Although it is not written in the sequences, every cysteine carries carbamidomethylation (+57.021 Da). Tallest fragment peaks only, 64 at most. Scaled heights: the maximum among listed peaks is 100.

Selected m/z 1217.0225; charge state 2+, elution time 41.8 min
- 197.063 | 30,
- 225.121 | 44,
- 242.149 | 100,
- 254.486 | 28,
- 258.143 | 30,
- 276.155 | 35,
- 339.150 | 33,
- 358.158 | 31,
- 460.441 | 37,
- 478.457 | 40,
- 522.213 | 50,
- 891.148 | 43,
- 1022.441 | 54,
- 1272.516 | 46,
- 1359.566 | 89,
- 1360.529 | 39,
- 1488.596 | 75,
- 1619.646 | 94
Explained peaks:
y2	276.16
y8	1022.44
y11	1359.57
y12	1488.60
y13	1619.65
b2	242.15
y2-H2O	258.14
b2-NH3	225.12
Hits:
1. LQQDSEIMESSYKEDQMDEK: 90%
Modified residues: none
Formula: C99H157N25O42S2
Calculated mass: 2432.0359 Da
Mass error: -2.3 ppm
Backbone bonds with an ion: 6 of 19
Source protein: GPI-anchor transamidase (PIGK, Q92643)
Protein's organism: Homo sapiens
Neutral mass: 2432.030 Da

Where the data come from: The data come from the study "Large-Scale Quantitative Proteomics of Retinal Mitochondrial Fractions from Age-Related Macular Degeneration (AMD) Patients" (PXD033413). The sample was prepared from Homo sapiens. The sample: material: retinal pigment epithelium, organelle-enriched fraction; clinical group: early AMD (Minnesota Grading System stage 2). Digestion: trypsin. The data come from Orbitrap Fusion Lumos.